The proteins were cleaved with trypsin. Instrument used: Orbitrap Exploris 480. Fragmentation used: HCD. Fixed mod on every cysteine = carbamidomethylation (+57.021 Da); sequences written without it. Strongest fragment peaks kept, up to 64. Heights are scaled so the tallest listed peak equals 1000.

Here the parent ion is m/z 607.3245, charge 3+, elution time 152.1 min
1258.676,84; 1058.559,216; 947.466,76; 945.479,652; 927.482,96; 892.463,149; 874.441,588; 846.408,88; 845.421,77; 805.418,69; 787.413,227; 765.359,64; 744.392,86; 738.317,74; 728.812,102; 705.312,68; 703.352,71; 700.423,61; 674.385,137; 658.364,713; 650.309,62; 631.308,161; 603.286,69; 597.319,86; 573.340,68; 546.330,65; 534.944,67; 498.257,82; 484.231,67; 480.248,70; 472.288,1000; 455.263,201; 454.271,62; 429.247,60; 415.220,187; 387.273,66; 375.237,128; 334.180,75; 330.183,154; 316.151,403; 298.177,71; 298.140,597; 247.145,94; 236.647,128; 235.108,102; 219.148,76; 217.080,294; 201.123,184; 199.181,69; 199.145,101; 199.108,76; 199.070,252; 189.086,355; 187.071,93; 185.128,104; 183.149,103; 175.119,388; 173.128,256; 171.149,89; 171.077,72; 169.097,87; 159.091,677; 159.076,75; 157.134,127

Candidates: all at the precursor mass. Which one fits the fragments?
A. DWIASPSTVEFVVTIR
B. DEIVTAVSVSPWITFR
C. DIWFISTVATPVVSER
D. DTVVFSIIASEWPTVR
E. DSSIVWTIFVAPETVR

DTVVFSIIASEWPTVR, listed as D. The matched b and y ions number 1 for A, 1 for B, 2 for C, 13 for D and 2 for E.

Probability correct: 99%
Labelled peaks: 472.288 is y4+, 658.364 is y5+, 159.091 is Imm-W, 945.479 is y8+, 298.140 is b3-H2O+, 874.441 is y7+, 316.151 is b3+, 175.119 is y1+, 189.086 is a2+, 217.080 is b2+, 173.128 is int. TV-CO, 199.070 is b2-H2O+, 787.413 is y6+, 1058.559 is y9+, 455.263 is y4-NH3+, 415.220 is b4+, 201.123 is int. TV, 631.308 is b6-H2O+, 236.647 is y4++, 375.237 is y3+, 157.134 is int. IA-CO, 185.128 is int. IA, 235.108 is int. FS, 199.145 is int. VV, 927.482 is y8-H2O+, 247.145 is int. VF, 171.149 is int. VV-CO, 744.392 is b7-H2O+, 1258.676 is y11+, 199.108 is int. PT, 219.148 is int. VF-CO, 159.076 is int. AS, 298.177 is int. PTV, 454.271 is y4-H2O+